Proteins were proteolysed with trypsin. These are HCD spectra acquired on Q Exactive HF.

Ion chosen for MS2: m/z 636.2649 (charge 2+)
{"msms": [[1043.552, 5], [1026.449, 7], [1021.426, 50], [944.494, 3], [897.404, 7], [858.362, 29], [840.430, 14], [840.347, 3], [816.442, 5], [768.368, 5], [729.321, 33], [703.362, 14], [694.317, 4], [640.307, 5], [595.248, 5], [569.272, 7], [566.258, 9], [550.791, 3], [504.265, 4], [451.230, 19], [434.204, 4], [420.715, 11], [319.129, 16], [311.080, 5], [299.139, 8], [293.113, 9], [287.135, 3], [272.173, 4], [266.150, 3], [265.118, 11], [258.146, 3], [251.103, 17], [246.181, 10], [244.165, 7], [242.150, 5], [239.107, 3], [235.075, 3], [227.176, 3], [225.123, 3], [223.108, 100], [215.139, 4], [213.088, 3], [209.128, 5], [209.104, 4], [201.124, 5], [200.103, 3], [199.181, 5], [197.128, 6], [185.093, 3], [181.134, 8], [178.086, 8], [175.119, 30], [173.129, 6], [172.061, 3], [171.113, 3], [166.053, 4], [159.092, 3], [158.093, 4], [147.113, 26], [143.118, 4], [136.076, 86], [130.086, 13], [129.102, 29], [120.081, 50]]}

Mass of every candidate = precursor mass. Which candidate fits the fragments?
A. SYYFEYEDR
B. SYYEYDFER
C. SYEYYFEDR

Answer: B

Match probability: 99%
Labelled peaks: a2+ (223.108); imm. Y (136.076); y7+ (1021.426); imm. F (120.081); y5+ (729.321); y1+ (175.119); y6+ (858.362); y3+ (451.230); b2+ (251.103); YE-CO internal (265.118); y4+ (566.258); YE internal (293.113); y1-NH3+ (158.093); y3-NH3+ (434.204); y6-H2O+ (840.347); y2-NH3+ (287.135)